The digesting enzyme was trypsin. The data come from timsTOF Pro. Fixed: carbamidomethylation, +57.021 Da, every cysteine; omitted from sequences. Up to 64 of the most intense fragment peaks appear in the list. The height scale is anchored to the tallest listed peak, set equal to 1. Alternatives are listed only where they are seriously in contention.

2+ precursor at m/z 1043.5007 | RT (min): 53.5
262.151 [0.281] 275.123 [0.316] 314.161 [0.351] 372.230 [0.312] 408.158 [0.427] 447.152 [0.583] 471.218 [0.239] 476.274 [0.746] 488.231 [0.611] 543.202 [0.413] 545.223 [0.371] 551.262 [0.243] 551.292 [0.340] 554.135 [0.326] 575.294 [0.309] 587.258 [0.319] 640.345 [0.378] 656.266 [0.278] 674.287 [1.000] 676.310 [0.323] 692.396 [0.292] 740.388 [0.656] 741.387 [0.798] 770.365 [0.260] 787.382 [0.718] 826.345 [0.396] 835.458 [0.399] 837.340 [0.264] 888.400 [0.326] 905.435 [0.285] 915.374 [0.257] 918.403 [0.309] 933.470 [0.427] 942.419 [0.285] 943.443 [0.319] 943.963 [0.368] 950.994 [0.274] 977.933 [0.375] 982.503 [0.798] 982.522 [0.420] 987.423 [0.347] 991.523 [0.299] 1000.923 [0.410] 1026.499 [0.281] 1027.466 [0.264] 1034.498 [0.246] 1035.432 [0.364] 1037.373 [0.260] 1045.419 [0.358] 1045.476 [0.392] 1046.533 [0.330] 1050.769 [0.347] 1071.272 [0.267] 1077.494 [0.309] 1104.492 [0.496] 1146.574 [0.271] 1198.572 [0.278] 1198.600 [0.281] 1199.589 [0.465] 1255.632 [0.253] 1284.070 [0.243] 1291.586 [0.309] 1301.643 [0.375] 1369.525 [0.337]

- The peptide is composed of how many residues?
  Peptide length = 19 residues.

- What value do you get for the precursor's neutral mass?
  A neutral mass of 2084.987 Da follows from (m/z − 1.00728) × 2.

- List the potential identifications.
  LSDTAEGITSEQ[+0.9840]ITYTLSR (0.95)

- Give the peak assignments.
  262.151 [y2]; 476.274 [y4]; 488.231 [b5]; 674.287 [b7]; 740.388 [y6]; 787.382 [b8]; 835.458 [y7-H2O]; 943.443 [y17²⁺]; 982.522 [y8]; 1034.498 [p-H2O²⁺]; 1104.492 [b11]; 1198.600 [y10]